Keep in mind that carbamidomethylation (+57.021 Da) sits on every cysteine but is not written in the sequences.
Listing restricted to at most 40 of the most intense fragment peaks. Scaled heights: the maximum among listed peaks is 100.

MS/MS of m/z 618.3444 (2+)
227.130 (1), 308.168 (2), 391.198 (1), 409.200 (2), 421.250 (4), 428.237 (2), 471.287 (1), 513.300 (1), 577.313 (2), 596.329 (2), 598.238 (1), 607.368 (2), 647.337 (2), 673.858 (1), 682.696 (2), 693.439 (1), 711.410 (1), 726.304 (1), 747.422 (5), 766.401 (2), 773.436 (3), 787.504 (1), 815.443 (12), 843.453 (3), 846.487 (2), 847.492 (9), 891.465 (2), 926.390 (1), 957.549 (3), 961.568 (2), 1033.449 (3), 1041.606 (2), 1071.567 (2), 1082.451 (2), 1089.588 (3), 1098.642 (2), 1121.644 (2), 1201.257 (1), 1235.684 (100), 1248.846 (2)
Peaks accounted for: 308.168 is b3 | 421.250 is b4 | 647.337 is b6 | 815.443 is y7 | 1041.606 is y9 | 1071.567 is b10-H2O | 1089.588 is b10 | 1098.642 is y10 | 1235.684 is prec
Candidates, best first: {"HGIIPESLIEK": 0.90}
Molecular formula: C56H94N14O17
Calculated monoisotopic mass: 1234.6921 Da
Precursor mass error: -14.5 ppm
Cleavages seen: 6 of 10
Protein: Thioredoxin-like protein (PDIGIT_LOCUS3544, A0A9W4XRW2)
Residues: 180-190
Observed mass: 1234.674 Da
Stretches of unproven order: P5-E6, S7-E10

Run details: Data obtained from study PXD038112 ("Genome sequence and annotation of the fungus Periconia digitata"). Sampled organism(s): Periconia digitata. Sample conditions: strain: Y3 (CNCM I-4278); material: mycelium. Digested with trypsin. Analysis was carried out on timsTOF Pro.